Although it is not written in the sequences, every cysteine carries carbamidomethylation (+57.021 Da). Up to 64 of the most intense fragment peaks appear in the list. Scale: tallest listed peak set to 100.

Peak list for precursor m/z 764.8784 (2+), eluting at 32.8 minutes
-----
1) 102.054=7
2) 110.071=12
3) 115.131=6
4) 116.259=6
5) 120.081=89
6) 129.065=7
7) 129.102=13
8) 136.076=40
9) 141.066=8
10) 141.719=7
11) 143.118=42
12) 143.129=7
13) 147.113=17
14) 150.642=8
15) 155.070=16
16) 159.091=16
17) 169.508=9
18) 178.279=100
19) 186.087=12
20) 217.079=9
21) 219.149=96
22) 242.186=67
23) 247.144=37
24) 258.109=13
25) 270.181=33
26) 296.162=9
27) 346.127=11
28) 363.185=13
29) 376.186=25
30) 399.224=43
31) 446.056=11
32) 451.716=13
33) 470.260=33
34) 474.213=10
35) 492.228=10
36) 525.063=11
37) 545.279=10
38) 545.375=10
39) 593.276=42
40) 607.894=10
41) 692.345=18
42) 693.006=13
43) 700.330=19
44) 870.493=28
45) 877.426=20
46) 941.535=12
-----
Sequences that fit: {"FVEYLNAVTESEK": "secure"}
Modified residues: none
Theoretical neutral mass: 1527.7457 Da
Error: -2.3 ppm
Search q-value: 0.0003
Precursor neutral mass: 1527.742 Da
Cleavage: one end was not made by the enzyme
Residues whose order the peaks leave open: F1-V2, Y4-L5, N6-A7, S11-E12
Interpreted peaks: 102.054 (immonium E) | 120.081 (immonium F) | 129.102 (y1-H2O) | 136.076 (immonium Y) | 147.113 (y1) | 219.149 (a2) | 247.144 (b2) | 346.127 (int ESE) | 363.185 (y3) | 376.186 (b3) | 492.228 (y4) | 593.276 (y5) | 692.345 (y6) | 877.426 (y8)

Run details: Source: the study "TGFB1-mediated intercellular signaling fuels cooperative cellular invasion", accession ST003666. Source organism: Homo sapiens. Sample conditions: material: conditioned medium; strain: follower subpopulation. Proteolytic enzyme: trypsin. Mass spectrometer Thermo Orbitrap Fusion Lumos Tribrid, fragmentation HCD.